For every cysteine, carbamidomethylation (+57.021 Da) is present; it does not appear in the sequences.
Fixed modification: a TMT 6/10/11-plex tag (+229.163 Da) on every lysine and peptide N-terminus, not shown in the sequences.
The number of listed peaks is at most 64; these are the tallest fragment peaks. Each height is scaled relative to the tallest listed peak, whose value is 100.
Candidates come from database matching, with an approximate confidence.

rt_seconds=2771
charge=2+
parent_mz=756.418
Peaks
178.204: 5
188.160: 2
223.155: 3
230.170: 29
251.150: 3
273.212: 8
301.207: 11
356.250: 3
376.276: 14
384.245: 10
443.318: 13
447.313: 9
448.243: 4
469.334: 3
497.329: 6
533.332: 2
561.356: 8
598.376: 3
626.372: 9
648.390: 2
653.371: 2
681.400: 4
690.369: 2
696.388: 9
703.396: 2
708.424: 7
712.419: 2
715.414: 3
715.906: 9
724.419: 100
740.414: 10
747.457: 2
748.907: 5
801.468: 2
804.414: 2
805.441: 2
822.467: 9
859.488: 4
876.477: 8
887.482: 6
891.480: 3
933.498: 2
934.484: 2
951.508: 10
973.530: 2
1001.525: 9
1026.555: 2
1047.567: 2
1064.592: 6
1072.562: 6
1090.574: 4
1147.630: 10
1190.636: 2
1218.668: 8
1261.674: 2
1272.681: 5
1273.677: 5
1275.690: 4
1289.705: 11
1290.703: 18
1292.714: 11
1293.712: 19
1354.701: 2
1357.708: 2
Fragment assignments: 230.17 cleaved tag, 273.21 a1, 301.21 b1, 376.28 y1, 384.25 b2-CH4SO, 447.31 y2, 448.24 b2, 497.33 b3-CH4SO, 533.33 a3, 561.36 y3, 626.37 b4-CH4SO, 690.37 b4, 708.42 y4, 724.42 precursor-CH4SO++, 740.41 b5-CH4SO, 804.41 b5, 805.44 y5-NH3, 822.47 y5, 887.48 b6-CH4SO, 933.50 y6-H2O, 934.48 y6-NH3, 951.51 y6, 1001.53 b7-CH4SO, 1047.57 y7-NH3, 1064.59 y7, 1072.56 b8-CH4SO, 1147.63 y8-CH4SO
Leading candidate: AM[Oxidation]IENFNAK
Estimated probability: 0.99
Other contenders: nothing close
Molecular formula: C61[13C]8H112N14[15N]2O19S
Calculated monoisotopic mass: 1510.8219 Da
Explained intensity: 61%
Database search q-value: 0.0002

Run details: This one is from Mus musculus. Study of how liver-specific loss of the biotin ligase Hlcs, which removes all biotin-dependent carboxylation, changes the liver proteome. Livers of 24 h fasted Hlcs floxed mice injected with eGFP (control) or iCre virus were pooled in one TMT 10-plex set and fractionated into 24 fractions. The sample: run type: fraction series; material: liver; genotype: Hlcs floxed; time: 24 h fasted; tmt mix: eGFP-injected control and iCre-injected Hlcs liver knockout; fraction: 4. Enzymatic digestion was performed using trypsin. Which instrument and fragmentation? Orbitrap Fusion Lumos and HCD.